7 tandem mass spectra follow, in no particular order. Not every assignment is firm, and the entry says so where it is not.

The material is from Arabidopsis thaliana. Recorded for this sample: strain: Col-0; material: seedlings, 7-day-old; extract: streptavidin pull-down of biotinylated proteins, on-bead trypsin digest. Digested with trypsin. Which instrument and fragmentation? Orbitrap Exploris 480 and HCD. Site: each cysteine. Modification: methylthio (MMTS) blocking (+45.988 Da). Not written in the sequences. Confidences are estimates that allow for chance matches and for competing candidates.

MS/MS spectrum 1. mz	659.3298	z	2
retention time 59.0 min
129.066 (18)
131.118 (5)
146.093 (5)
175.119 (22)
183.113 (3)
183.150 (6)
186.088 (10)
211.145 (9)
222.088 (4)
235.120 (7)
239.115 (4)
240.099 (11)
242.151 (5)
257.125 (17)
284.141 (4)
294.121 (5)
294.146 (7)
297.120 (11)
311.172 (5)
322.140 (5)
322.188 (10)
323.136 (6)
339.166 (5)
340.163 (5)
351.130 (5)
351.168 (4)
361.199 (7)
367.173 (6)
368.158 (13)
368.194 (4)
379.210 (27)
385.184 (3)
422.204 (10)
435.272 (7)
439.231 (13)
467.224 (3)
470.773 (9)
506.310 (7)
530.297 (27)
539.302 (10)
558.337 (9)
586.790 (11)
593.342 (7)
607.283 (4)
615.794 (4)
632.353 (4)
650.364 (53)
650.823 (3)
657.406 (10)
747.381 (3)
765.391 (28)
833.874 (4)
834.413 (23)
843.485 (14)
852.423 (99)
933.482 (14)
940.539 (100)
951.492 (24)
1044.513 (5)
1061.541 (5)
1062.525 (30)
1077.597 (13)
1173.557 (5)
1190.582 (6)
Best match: AGQQVS[-18.0106]DGSALFR
Conf.: fair
Other contenders: none
Fragment annotation:
ion	m/z
y1	175.119
y2	322.188
y3	435.272
y4	506.310
y5	593.342
y6	650.364
y7	765.391
y8	834.413
y9	933.482
y10	1061.541
b2	129.066
b3	257.125
b4	385.184
y6-H2O	632.353
y7-H2O	747.381
y10-NH3	1044.513
y11-NH3^2+	586.790
b3-H2O	239.115
b3-NH3	240.099
b4-H2O	367.173
b4-NH3	368.158
b5-NH3	467.224
p-NH3^2+	650.823

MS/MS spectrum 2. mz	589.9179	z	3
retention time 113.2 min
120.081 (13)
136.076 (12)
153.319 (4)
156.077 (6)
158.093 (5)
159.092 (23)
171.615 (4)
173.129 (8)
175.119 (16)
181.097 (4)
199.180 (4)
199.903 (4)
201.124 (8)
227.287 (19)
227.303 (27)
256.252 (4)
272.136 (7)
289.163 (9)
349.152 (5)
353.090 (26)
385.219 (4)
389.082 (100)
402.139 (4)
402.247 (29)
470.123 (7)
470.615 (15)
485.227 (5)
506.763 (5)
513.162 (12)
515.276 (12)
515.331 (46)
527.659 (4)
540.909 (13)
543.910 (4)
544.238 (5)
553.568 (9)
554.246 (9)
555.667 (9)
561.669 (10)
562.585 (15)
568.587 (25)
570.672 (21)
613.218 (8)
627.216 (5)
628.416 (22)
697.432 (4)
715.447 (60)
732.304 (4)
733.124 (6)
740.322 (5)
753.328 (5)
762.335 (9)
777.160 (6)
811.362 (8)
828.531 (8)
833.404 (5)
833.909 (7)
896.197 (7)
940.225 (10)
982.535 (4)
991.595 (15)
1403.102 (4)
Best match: M[+15.9949]PCTEDYLSLILNR with a calcium ion in place of two protons (+37.947 Da); the site is not settled
Conf.: good
Other contenders: none
Fragment annotation:
ion	m/z
y1	175.119
y2	289.163
y3	402.247
y4	515.331
y5	628.416
y6	715.447
y7	828.531
y8	991.595
y12^2+	762.335
y13^3+	540.909
b6	777.160
b7	940.225
y1-NH3	158.093
y2-NH3	272.136
y3-NH3	385.219
y6-H2O	697.432
y12-H2O^2+	753.328
b2-CH4SO	181.097
p-CH4SO^3+	568.587
Y immonium	136.076

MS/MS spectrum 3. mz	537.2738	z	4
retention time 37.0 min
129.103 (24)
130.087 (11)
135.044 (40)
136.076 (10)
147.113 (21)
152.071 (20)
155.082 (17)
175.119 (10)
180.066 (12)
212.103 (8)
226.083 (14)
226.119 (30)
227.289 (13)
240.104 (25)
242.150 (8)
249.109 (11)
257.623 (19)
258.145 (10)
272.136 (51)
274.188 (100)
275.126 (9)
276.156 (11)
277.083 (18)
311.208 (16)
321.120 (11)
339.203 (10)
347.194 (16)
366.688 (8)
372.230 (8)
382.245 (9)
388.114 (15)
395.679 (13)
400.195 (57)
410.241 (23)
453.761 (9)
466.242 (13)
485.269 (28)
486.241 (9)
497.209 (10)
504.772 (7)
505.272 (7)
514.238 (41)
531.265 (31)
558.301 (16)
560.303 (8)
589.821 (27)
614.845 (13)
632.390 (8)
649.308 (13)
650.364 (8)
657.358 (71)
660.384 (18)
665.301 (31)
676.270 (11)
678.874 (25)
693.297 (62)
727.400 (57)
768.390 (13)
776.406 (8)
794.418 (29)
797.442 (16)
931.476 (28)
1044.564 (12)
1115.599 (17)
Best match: none found

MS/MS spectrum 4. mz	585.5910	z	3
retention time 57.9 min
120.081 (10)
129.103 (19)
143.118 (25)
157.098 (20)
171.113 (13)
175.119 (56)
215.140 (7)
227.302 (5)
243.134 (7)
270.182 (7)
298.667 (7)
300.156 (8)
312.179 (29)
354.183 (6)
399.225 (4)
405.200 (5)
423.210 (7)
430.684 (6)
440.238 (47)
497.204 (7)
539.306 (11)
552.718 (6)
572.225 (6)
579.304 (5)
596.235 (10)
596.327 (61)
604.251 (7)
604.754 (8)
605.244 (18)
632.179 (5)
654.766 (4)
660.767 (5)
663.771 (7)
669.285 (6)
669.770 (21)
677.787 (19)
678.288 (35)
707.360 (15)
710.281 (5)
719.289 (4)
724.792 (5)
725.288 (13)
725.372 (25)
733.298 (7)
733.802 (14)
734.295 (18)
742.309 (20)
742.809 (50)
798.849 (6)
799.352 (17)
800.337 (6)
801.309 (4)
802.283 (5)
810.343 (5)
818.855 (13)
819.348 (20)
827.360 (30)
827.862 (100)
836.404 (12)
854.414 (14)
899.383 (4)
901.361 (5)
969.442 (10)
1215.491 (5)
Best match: VGIEFSEDEEGVQHR with an aluminium ion in place of three protons (+23.958 Da) (unlocalised)
Conf.: good
Other contenders: none
Fragment annotation:
ion	m/z
y1	175.119
y2	312.179
y3	440.238
y4	539.306
y5	596.327
y5^2+	298.667
y6	725.372
y7	854.414
y8^2+	497.204
y10^2+	605.244
b2	157.098
b3	270.182
b4	399.225
b8	901.361
y3-NH3	423.210
y5-NH3	579.304
y6-H2O	707.360
y6-H2O^2+	354.183
y7-H2O	836.404
y9-H2O^2+	552.718
y10-H2O^2+	596.235
y11-H2O^2+	669.770
y12-H2O^2+	734.295
y14-H2O^2+	819.348
a2	129.103
int GI-CO	143.118
int GI	171.113
int IE-CO	215.140
int IE	243.134
int GIE	300.156
F immonium	120.081

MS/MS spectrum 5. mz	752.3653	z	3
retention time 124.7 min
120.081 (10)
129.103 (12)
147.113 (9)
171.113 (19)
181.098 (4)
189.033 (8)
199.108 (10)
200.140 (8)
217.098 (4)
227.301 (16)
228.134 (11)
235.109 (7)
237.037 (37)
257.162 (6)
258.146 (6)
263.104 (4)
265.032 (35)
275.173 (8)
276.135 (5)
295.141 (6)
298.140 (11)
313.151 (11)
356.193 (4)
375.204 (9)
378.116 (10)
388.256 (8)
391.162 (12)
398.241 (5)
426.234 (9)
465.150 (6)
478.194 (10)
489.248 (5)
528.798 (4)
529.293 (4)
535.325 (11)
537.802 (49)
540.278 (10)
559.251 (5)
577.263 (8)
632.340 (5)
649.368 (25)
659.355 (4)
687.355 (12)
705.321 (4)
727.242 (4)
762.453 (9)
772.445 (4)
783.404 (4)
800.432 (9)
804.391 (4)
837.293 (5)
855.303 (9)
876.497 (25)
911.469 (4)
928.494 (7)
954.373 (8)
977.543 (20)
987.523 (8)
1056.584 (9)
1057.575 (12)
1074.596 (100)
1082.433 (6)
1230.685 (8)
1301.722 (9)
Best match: DCLSN[+0.9840]FQVAGVPTNINFLQK
Conf.: good
Other contenders: DCLSNFQ[+0.9840]VAGVPTNINFLQK (speculative)
Same sequence; the site is what is uncertain.
Fragment annotation under the best match:
ion	m/z
y1	147.113
y2	275.173
y3	388.256
y4	535.325
y5	649.368
y6	762.453
y7	876.497
y8	977.543
y9	1074.596
y9^2+	537.802
y11	1230.685
y12	1301.722
b2	265.032
b3	378.116
b4	465.150
b6	727.242
b7	855.303
b8	954.373
b10	1082.433
y1-H2O	129.103
y2-H2O	257.162
y2-NH3	258.146
y5-NH3	632.340
y9-H2O	1056.584
y9-NH3	1057.575
y9-H2O^2+	528.798
y9-NH3^2+	529.293
y18-NH3^2+	987.523
b7-H2O	837.293
a2	237.037
int VA	171.113
int PT-H2O	181.098
int PT	199.108
int QV-CO	200.140
int QV	228.134
int N[+0.9840]F-CO	235.109
int N[+0.9840]F	263.104
int FQ	276.135
int PTN-H2O	295.141
int PTN	313.151
int QVAG	356.193
int FQV	375.204
int N[+0.9840]FQ	391.162
int PTNI	426.234
int SN[+0.9840]FQ	478.194
int NINF	489.248
int PTNIN	540.278
F immonium	120.081

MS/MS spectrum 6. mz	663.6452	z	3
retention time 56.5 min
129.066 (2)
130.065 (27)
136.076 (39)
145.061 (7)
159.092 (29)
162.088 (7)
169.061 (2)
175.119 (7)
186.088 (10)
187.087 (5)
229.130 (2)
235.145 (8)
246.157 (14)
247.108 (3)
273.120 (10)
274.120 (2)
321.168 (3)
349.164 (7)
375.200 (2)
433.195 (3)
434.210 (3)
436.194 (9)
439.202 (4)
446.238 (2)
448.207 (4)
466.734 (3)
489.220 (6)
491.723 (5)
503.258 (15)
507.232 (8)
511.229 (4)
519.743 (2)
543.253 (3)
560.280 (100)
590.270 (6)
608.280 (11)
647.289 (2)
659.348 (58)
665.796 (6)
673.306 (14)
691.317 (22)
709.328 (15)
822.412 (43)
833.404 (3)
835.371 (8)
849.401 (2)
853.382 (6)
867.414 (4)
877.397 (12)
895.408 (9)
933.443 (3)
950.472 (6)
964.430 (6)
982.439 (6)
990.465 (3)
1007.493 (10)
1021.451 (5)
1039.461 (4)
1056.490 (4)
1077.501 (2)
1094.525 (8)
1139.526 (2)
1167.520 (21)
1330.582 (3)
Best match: [+26.0157]-NAHSATTWSGQYVGGAEAR
Conf.: tentative
Other contenders: none
Fragment annotation:
ion	m/z
y1	175.119
y2	246.157
y3	375.200
y4	446.238
y5	503.258
y6	560.280
y7	659.348
y8	822.412
y9	950.472
y10	1007.493
y11	1094.525
b3	349.164
b4	436.194
b5	507.232
b6	608.280
b7	709.328
b8	895.408
b8^2+	448.207
b9	982.439
b9^2+	491.723
b10	1039.461
b11	1167.520
b12	1330.582
b12^2+	665.796
y2-NH3	229.130
y6-NH3	543.253
y9-NH3	933.443
y9-H2O^2+	466.734
y10-NH3	990.465
y11-NH3	1077.501
b5-H2O	489.220
b6-H2O	590.270
b8-H2O	877.397
b8-H2O^2+	439.202
b9-H2O	964.430
b10-H2O	1021.451
b10-H2O^2+	511.229
a3	321.168
a8	867.414
a11	1139.526
int GA	129.066
int SG	145.061
int GQ	186.088
int SGQ	273.120
int WS	274.120
Y immonium	136.076
W immonium	159.092

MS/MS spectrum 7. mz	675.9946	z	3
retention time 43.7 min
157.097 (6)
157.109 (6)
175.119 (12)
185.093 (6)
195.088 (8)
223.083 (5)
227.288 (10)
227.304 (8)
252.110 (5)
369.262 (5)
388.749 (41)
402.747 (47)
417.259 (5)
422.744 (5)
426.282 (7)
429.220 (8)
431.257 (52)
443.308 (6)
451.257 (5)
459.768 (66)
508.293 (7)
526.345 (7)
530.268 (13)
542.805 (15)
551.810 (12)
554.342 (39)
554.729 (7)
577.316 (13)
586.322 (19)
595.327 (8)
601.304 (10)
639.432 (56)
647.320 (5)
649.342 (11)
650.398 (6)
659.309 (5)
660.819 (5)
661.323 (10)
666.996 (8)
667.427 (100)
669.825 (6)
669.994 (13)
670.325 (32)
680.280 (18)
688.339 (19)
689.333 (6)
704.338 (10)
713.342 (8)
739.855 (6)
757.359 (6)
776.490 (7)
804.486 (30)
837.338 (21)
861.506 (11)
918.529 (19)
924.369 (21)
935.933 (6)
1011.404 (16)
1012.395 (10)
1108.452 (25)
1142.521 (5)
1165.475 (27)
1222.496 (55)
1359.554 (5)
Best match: RVLGQLHGGPSSCSATGT[-18.0106]NR
Conf.: fair
Other contenders: RVLGQLHGGPSSCSAT[-18.0106]GTNR (speculative)
Same sequence; the site is what is uncertain.
Fragment annotation under the best match:
ion	m/z
y1	175.119
y4	429.220
y5	530.268
y6	601.304
y7	688.339
y8	837.338
y9	924.369
y10	1011.404
y11	1108.452
y11^2+	554.729
y12	1165.475
y13	1222.496
y14	1359.554
y14^2+	680.280
b3	369.262
b4	426.282
b5	554.342
b6	667.427
b7	804.486
b7^2+	402.747
b8	861.506
b8^2+	431.257
b9	918.529
b9^2+	459.768
b10^2+	508.293
b11^2+	551.810
b12^2+	595.327
b13^2+	669.825
b14^2+	713.342
y1-H2O	157.109
b6-NH3	650.398
b8-NH3^2+	422.744
b9-NH3^2+	451.257
b11-H2O^2+	542.805
b12-H2O^2+	586.322
b13-H2O^2+	660.819
b14-H2O^2+	704.338
b15-H2O^2+	739.855
a5	526.345
a6	639.432
a7	776.490
p-H2O^3+	669.994
p-NH3^3+	670.325
int PS-CO	157.097
int PS	185.093
int HG	195.088
int HGG	252.110